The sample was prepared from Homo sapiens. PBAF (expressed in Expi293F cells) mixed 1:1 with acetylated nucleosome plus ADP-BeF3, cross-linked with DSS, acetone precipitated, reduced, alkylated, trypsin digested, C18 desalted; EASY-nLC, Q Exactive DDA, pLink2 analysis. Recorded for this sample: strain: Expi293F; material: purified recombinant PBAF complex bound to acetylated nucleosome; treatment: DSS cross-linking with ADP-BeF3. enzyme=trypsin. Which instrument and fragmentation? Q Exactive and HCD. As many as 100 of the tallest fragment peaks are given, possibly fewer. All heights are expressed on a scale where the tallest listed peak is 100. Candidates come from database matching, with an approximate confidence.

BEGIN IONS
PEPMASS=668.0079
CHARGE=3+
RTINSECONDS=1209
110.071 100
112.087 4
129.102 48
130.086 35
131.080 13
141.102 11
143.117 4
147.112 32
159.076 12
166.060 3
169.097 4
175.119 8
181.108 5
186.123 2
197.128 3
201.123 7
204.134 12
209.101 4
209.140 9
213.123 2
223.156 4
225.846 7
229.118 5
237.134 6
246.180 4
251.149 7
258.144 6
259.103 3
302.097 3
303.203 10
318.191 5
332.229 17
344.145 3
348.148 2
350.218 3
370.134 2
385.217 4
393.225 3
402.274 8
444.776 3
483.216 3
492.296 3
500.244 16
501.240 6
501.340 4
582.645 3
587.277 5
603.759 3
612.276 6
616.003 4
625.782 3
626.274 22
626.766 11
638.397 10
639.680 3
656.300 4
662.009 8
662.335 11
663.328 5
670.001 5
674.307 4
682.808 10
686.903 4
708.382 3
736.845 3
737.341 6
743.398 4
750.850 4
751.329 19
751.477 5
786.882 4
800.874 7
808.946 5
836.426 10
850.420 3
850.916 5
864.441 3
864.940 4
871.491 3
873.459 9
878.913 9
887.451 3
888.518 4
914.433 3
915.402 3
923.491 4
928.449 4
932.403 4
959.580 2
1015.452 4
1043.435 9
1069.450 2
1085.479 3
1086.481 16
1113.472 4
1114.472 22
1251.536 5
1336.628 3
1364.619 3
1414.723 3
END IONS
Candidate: RVEDSSSNGQ[Ammonia-loss]AHIHVVGVK
Conf.: 0.80
Other possibilities: RVEDSSSN[Ammonia-loss]GQAHIHVVGVK - 0.10
Source protein: AT-rich interactive domain-containing protein 2 (ARID2, Q68CP9)
Position in protein: 582-600
Organism: Homo sapiens
Measured neutral mass: 2001.002 Da
Peak annotations (top candidate): immonium H (110.07) | immonium R-NH3 (112.09) | y1-H2O (129.10) | y1-NH3 (130.09) | y1 (147.11) | int(AH-CO) (181.11) | int(VE-CO) (201.12) | int(AH) (209.10) | int(HV-CO) (209.14) | int(HI-CO) (223.16) | int(VE) (229.12) | int(HV) (237.13) | y2 (246.18) | int(HI) (251.15) | int(SNG) (259.10) | y3 (303.20) | int(VED) (344.15) | int(IHV) (350.22) | int(SNGQ[Ammonia-loss]) (370.13) | b3 (385.22) | int(HVVG) (393.23) | y4 (402.27) | y8++ (444.78) | b4-NH3 (483.22) | b4 (500.24) | y5 (501.34) | b5 (587.28) | b12++ (626.27) | y6 (638.40) | b6-H2O (656.30) | p-H2O+++ (662.01) | p-NH3+++ (662.34) | b6 (674.31) | b13++ (682.81) | y14++ (708.38) | b14++ (751.33) | y7 (751.48) | b15++ (800.87) | b16++ (850.42) | b16++ isotope (850.92) | b17++ (878.91) | b18++ (928.45) | b9 (932.40) | y9 (959.58) | b10 (1043.44) | a11 (1086.48) | b11 (1114.47) | b12 (1251.54) | a13 (1336.63) | b13 (1364.62)